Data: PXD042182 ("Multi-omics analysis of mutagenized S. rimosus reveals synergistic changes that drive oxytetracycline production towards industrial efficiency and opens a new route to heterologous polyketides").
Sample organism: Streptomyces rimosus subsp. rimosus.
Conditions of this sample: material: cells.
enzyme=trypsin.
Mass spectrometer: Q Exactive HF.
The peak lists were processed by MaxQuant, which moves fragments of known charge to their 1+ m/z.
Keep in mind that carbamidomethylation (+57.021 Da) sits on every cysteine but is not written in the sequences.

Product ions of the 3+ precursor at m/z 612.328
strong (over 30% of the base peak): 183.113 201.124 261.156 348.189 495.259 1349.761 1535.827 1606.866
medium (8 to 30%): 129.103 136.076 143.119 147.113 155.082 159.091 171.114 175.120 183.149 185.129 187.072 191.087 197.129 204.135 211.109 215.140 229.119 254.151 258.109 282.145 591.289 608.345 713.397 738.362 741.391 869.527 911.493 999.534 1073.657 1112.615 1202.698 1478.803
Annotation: y1+ = 147.113, y2+ = 204.135, y3+ = 261.156, y4+ = 348.189, y5+ = 495.259, y6+ = 608.345, y10+ = 1073.657, y11+ = 1202.698, y12+ = 1349.761, y13+ = 1478.803, y14+ = 1535.827, y15+ = 1606.866, b2+ = 229.119, y1-H2O+ = 129.103, b2-H2O+ = 211.109, b3-H2O+ = 282.145, a2+ = 201.124, internal-VA-CO = 143.119, internal-VA = 171.114, internal-GE = 187.072, internal-PV = 197.129, internal-AGE = 258.109
Sequences that fit: {"EVAGEFERPVILFSGGK": "confident, 99%"}
Molecular formula: C84H131N21O25; Theoretical neutral mass: 1833.9625 Da; Share of listed intensity explained: 71%; Cleavages seen: 12 of 16; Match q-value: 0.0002; Protein match: Sulfate adenylyltransferase subunit 2 (cysD, A0ABY3YWZ3); Position in protein: 36-52; Species: Streptomyces rimosus; Order taken from the database: E1-V2, R8-I11